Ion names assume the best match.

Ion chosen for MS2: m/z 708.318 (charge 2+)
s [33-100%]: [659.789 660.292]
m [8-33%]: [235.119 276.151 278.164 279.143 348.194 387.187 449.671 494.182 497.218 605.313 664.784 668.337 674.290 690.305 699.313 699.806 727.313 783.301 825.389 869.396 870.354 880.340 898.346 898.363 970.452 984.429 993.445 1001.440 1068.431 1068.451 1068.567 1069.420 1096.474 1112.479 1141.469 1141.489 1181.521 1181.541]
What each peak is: y2 +EK (276.15); y5 +SLE (605.31); y7 +YG (825.39); y8 +Y[Phospho] (1068.43); y9 +I (1181.52); y10^2 +H (659.79); b2 +PH (235.12); b7 (898.35); b7^2 (449.67); y3-H2O (387.19); b7-H2O (880.34); b8-H2O^2 (497.22); a7 (870.35); parent-H2O^2 (699.31); parent-NH3^2 (699.81); HIY[Phospho] internal (494.18); y10^2 isotope (660.29)
First choice: PHIY[Phospho]YGSLEEK, 85% or PHIYY[Phospho]GSLEEK, 10%
Modifications: phosphorylation on Y4
Monoisotopic mass: 1414.6170 Da
Intensity explained: 62%
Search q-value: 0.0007
Protein: U4/U6 small nuclear ribonucleoprotein Prp4 (PRPF4, O43172)
Protein positions: 28-38
Observed mass: 1414.621 Da

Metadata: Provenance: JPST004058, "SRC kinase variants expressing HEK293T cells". In terms of species, the sample is from Homo sapiens. Sample conditions: strain: HEK293T; material: cell lysate; extract: TiO2 phosphopeptide enrichment. Enzymatic digestion was performed using trypsin.